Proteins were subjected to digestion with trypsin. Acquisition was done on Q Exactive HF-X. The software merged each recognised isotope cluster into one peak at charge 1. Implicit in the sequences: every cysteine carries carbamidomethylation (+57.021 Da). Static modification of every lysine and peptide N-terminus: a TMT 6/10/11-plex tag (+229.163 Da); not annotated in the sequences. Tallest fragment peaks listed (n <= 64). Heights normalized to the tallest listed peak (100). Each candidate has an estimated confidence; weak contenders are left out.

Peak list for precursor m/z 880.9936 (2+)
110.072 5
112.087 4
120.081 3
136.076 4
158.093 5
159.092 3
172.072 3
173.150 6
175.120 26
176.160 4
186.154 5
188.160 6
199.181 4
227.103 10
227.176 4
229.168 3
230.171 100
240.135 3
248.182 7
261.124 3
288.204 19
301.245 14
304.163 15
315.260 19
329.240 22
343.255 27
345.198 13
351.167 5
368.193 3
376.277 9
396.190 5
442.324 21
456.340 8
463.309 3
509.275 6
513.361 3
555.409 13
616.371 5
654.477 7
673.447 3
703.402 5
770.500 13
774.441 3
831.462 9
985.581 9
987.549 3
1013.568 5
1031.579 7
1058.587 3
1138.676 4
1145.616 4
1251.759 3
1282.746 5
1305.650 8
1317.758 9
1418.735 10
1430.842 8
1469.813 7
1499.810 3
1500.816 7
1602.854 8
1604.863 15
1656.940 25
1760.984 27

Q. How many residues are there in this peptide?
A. A total of 14 residues.

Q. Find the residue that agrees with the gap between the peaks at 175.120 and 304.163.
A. With a residue mass of 129.043, glutamate (E) matches the gap of 129.043.

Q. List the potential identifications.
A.
1. IICSAGLSLLAEER | 0.99

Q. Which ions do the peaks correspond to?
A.
immonium R-NH3	112.087
y1-NH3	158.093
y1	175.120
intact tag	230.171
y2	304.163
a1	315.260
b1	343.255
b2	456.340
b3	616.371
b4	703.402
b5	774.441
b6	831.462
y9	987.549
b8-H2O	1013.568
b8	1031.579
y10	1058.587
y11	1145.616
y12	1305.650
y13	1418.735
prec	1760.984

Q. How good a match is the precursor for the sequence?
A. Error +1.2 ppm vs. calculated m/z 880.9925.

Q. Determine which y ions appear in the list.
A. y1, y2, y9, y10, y11, y12 and y13.

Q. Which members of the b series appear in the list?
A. b1, b2, b3, b4, b5, b6 and b8.

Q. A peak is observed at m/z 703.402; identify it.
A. The peak at m/z 703.402 is b4: the first 4 residues (IICS), charge 1+.